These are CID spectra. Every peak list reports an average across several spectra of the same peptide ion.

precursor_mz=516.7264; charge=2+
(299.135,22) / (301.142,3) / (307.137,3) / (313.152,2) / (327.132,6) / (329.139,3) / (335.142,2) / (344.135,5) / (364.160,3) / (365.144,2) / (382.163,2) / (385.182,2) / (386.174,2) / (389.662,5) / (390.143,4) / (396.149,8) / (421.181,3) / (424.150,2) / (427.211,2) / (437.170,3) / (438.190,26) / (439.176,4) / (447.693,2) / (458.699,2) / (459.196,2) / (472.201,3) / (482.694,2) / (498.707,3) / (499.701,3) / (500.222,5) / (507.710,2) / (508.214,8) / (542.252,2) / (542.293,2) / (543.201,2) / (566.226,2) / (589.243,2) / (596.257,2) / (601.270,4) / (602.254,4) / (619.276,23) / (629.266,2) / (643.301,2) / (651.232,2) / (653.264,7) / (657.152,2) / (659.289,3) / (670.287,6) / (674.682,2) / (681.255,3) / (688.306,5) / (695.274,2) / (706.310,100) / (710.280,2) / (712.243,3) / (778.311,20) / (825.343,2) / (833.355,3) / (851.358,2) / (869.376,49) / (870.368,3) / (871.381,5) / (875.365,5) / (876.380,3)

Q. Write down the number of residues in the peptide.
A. Residue count: 9.

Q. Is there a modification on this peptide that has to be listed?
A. Yes, this peptide carries carbamidomethylation on C8.

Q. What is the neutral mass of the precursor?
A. With 1.00728 as the proton mass, (m/z − 1.00728) × 2 = 1031.438 Da.

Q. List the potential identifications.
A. YYSTPGGC[Carbamidomethyl]K
Conf.: very high, 99%

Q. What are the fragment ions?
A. 299.14 a2 | 301.14 y6-H2O(2+) | 307.14 y2 | 313.15 TPGG internal | 327.13 b2 | 364.16 y3 | 386.17 a3 | 396.15 b3-H2O | 421.18 y4 | 507.71 parent-H2O(2+) | 508.21 parent-NH3(2+) | 601.27 y6-H2O | 602.25 y6-NH3 | 619.28 y6 | 688.31 y7-H2O | 706.31 y7 | 851.36 y8-H2O | 869.38 y8 | 870.37 y8+i

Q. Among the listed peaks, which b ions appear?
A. b2.